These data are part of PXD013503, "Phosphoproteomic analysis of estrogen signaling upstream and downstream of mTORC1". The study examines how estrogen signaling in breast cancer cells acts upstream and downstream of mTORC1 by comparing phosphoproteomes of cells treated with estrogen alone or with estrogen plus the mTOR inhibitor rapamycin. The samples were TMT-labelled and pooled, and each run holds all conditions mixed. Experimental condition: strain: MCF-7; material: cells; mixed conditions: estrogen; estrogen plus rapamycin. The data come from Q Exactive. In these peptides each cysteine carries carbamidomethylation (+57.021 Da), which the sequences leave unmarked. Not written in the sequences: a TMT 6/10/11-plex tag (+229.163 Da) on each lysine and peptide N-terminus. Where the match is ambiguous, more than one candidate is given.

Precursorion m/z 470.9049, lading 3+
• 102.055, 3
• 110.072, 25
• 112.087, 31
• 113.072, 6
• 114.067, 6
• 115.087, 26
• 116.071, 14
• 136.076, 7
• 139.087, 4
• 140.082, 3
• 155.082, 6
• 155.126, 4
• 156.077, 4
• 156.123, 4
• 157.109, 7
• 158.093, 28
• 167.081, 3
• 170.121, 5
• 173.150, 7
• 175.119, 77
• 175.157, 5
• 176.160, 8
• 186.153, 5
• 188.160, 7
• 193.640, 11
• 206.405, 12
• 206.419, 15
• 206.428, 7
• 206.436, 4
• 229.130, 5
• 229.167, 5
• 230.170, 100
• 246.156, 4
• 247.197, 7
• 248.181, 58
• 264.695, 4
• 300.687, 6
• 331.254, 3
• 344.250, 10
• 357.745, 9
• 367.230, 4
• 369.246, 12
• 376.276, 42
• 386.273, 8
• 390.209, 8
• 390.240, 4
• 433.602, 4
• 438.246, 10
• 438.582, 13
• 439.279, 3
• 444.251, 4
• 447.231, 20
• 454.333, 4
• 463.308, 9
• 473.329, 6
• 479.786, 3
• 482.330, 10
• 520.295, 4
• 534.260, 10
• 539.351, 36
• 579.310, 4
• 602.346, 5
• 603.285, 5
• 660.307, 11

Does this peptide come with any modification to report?
Yes - phosphorylation on S6.

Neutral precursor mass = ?
Computed: 1409.693 Da. Method: (m/z − 1.00728) × 3.

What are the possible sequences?
RLGPGS[Phospho]SGGSAR (prob. 0.95)

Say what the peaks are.
175.12: y(1), 246.16: y(2), 390.21: y(4), 447.23: y(5), 534.26: y(6), 386.27: b(1), 193.64: b(1)^2+, 157.11: y(1)-H2O, 158.09: y(1)-NH3, 229.13: y(2)-NH3, 603.29: y(7)-H3PO4, 660.31: y(8)-H3PO4, 482.33: b(2)-NH3, 539.35: b(3)-NH3, 390.24: b(6)-H3PO4^2+, 438.25: p-H3PO4^3+, 112.09: imm. R-NH3, 230.17: cleaved tag, 438.58: p-H3PO4^3+ 13C

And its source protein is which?
Transmembrane protein 11, mitochondrial (TMEM11, P17152), residues 8 to 19.